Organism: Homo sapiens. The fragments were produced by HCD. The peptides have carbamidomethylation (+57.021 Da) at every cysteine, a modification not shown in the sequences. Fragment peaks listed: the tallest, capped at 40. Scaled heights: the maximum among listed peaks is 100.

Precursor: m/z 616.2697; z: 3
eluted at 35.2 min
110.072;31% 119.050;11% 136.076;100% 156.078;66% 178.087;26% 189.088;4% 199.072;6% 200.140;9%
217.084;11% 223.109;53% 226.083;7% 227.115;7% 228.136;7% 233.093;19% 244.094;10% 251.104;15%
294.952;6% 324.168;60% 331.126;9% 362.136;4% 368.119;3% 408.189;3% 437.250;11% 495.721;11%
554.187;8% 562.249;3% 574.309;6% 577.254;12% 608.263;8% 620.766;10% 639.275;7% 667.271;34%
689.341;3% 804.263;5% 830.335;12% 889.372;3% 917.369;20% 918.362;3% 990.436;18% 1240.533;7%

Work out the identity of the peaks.
- immonium H, 110.07
- immonium Y, 136.08
- y_1, 156.08
- internal SE-CO, 189.09
- internal SE-H2O, 199.07
- internal NL-CO, 200.14
- internal SE, 217.08
- a_2, 223.11
- internal EN-H2O, 226.08
- y_2, 227.12
- internal NL, 228.14
- b_2-H2O, 233.09
- internal EN, 244.09
- b_2, 251.10
- y_3, 324.17
- internal SEN, 331.13
- b_3-H2O, 362.14
- internal DDH, 368.12
- y_4, 437.25
- y_9^2+, 495.72
- y_5, 574.31
- y_10^2+, 577.25
- y_11^2+, 620.77
- y_6, 689.34
- y_9, 990.44
- y_11, 1240.53

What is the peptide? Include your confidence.
YSENLSYGEDDHIPAH (confidence 99%)